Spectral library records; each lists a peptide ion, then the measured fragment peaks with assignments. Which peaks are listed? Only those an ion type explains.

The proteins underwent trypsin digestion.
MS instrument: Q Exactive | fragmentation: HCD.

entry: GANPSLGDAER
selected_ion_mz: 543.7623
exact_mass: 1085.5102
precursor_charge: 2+
masses: [101.071, 129.066, 157.097, 167.082, 175.119, 185.093, 186.088, 243.110, 375.199, 422.711, 547.248, 660.334, 729.357, 747.365, 826.406, 827.389, 844.416]
heights: [17, 19, 5, 7, 21, 11, 3, 8, 25, 43, 59, 43, 4, 52, 6, 6, 100]
ann: ["a2", "b2", "internal PS-28", "internal PS-18", "y1", "internal PS", "internal AN", "b3", "y3", "y8^2+", "y5", "y6", "y7-18", "y7", "y8-18", "y8-17", "y8"]
Confidence in the match: confident

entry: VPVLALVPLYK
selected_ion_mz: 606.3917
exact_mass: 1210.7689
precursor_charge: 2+
masses: [129.102, 136.076, 147.113, 169.134, 183.150, 185.129, 185.165, 197.129, 211.143, 213.160, 284.198, 292.167, 296.199, 298.212, 310.175, 310.213, 374.207, 397.281, 409.283, 480.323, 494.337, 520.313, 556.858, 593.401, 619.384, 692.463, 732.460, 803.502, 916.586, 1015.663, 1112.700]
heights: [6, 7, 7, 70, 3, 4, 8, 74, 6, 4, 4, 3, 13, 6, 17, 20, 7, 8, 6, 4, 11, 100, 8, 9, 14, 3, 14, 37, 52, 14, 4]
ann: ["y1-18", "immonium Y", "y1", "a2", "internal PL-28", "internal LA", "internal VL-28", "b2", "internal PL", "internal VL", "internal VLA", "y2-18", "b3", "internal LAL", "y2", "internal PVL", "internal PLY", "internal VLAL", "b4", "b5", "internal PVLAL", "y4", "y10^2+", "b6", "y5", "b7", "y6", "y7", "y8", "y9", "y10"]
Confidence in the match: confident

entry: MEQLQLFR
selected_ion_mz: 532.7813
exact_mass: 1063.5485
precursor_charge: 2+
masses: [101.071, 102.055, 104.053, 120.081, 158.092, 175.119, 214.154, 233.095, 240.098, 242.150, 258.108, 261.090, 261.157, 305.161, 322.187, 355.234, 370.209, 389.148, 418.243, 435.272, 502.234, 545.318, 546.304, 563.330, 676.415, 787.447, 804.473, 915.510, 933.515]
heights: [35, 4, 60, 9, 6, 35, 8, 58, 11, 15, 8, 33, 3, 7, 27, 3, 5, 22, 5, 33, 3, 6, 14, 61, 75, 30, 100, 8, 47]
ann: ["immonium Q", "immonium E", "immonium M", "immonium F", "y1-17", "y1", "internal QL-28", "a2", "internal EQ-18", "internal QL", "internal EQ", "b2", "internal LF", "y2-17", "y2", "internal LQL", "internal QLQ", "b3", "y3-17", "y3", "b4", "y4-18", "y4-17", "y4", "y5", "y6-17", "y6", "y7-18", "y7"]
Confidence in the match: confident

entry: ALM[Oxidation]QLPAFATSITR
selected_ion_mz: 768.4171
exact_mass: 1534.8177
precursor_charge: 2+
masses: [157.133, 175.119, 185.128, 261.128, 268.166, 276.101, 332.164, 389.185, 396.224, 460.223, 476.285, 482.268, 509.311, 545.313, 556.278, 573.308, 577.328, 648.365, 795.444, 866.471, 945.517, 946.502, 963.526, 1076.610, 1187.646, 1204.669, 1287.712]
heights: [2, 2, 4, 2, 1, 16, 7, 9, 1, 11, 1, 1, 3, 4, 3, 5, 2, 3, 3, 2, 2, 3, 100, 10, 2, 10, 1]
ann: ["a2", "y1", "b2", "internal LM[Oxidation]", "b3-64", "internal M[Oxidation]Q", "b3", "internal LM[Oxidation]Q", "b4-64", "b4", "y4", "y9^2+", "b5-64", "a5", "b5-17", "b5", "y5", "y6", "y7", "y8", "y9-18", "y9-17", "y9", "y10", "y11-17", "y11", "y12-64"]
Confidence in the match: confident

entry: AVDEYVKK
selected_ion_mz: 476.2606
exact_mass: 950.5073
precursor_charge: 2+
masses: [129.102, 130.086, 136.076, 143.118, 147.113, 171.113, 215.103, 217.083, 228.171, 245.078, 257.197, 275.207, 286.139, 374.277, 391.205, 408.139, 440.743, 507.208, 537.342, 648.377, 666.386, 763.394, 781.409, 880.487]
heights: [25, 7, 10, 100, 9, 24, 4, 3, 7, 15, 4, 18, 6, 7, 2, 25, 7, 7, 8, 2, 12, 3, 62, 5]
ann: ["y1-18", "y1-17", "immonium Y", "a2", "y1", "b2", "internal VD", "internal DE-28", "internal VK", "internal DE", "y2-18", "y2", "b3", "y3", "y6^2+", "internal DEY", "y7^2+", "internal VDEY", "y4", "y5-18", "y5", "y6-18", "y6", "y7"]
Confidence in the match: confident

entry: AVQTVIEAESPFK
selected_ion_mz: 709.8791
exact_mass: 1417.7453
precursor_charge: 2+
masses: [101.071, 129.102, 143.118, 147.114, 171.113, 299.171, 382.209, 391.234, 400.220, 478.265, 481.277, 678.348, 807.379, 920.480, 1019.533, 1120.591]
heights: [49, 18, 62, 19, 21, 28, 57, 62, 32, 46, 23, 46, 46, 100, 26, 39]
ann: ["immonium Q", "y1-18", "a2", "y1", "b2", "b3", "b4-18", "y3", "b4", "y4", "b5-18", "y6", "y7", "y8", "y9", "y10"]
Confidence in the match: confident